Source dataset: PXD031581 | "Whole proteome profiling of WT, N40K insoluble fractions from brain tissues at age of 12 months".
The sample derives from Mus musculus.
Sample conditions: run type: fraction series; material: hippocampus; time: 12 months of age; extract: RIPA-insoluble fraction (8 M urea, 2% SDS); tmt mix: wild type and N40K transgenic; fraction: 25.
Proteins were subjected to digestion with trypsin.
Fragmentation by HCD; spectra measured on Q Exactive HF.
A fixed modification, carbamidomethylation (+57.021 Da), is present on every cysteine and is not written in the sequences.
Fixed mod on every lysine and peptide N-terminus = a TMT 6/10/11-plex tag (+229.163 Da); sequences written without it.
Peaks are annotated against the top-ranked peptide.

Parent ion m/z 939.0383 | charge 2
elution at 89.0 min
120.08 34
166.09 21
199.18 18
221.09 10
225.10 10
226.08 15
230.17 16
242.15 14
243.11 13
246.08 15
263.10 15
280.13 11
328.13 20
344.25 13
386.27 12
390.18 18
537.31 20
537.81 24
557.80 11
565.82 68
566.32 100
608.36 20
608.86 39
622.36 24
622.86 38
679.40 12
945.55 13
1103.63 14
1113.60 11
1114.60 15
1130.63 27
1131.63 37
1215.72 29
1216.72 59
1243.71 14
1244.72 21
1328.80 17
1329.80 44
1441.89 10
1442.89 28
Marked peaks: y1 166.09, y2 280.13, b1 386.27, b6 945.55, b7++ 537.31, b8 1130.63, b8++ 565.82, b9 1243.71, b9++ 622.36, y2-NH3 263.10, y3-H2O 390.18, b8-NH3 1113.60, a9 1215.72, immonium F 120.08, tag ion 230.17, b7++ iso1 537.81, b8-NH3 iso1 1114.60, b8 iso1 1131.63, b9 iso1 1244.72
Leading candidate: RLFNGQQGIIIQNF
Estimated probability: 99%
Share of listed intensity explained: 45% | Backbone bonds with an ion: 7 of 13 | Protein match: Neuronal growth regulator 1 (Negr1, Q80Z24) | Precursor neutral mass: 1876.062 Da | Termini: one end was not made by the enzyme